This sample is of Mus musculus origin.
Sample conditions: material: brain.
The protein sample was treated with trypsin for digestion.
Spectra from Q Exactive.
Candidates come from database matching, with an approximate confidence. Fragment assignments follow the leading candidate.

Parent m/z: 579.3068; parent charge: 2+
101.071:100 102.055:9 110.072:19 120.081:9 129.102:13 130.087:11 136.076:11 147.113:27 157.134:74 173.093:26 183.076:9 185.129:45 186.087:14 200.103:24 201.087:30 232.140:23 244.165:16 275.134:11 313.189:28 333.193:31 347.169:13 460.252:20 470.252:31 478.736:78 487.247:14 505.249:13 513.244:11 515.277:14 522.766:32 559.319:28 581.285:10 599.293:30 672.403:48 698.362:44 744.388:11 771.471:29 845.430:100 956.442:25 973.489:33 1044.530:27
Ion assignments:
147.113 y1
333.193 y2
470.252 y3
599.293 y4
698.362 y5
845.430 y6
973.489 y7
487.247 y7 2+
1044.530 y8
522.766 y8 2+
185.129 b2
313.189 b3
460.252 b4
559.319 b5
129.102 y1-H2O
130.087 y1-NH3
581.285 y4-H2O
478.736 y7-NH3 2+
157.134 a2
200.103 internal AQ
347.169 internal AQF
513.244 internal FVEH
101.071 imm Q
102.055 imm E
110.072 imm H
120.081 imm F
Putative peptide: LAQFVEHWK, probability 0.99
Chemical formula: C56H80N14O13 | Calculated mass: 1156.6029 Da | Mass error: -3.4 ppm | Protein's organism: Mus musculus | Measured neutral mass: 1156.599 Da | Order taken from the database: none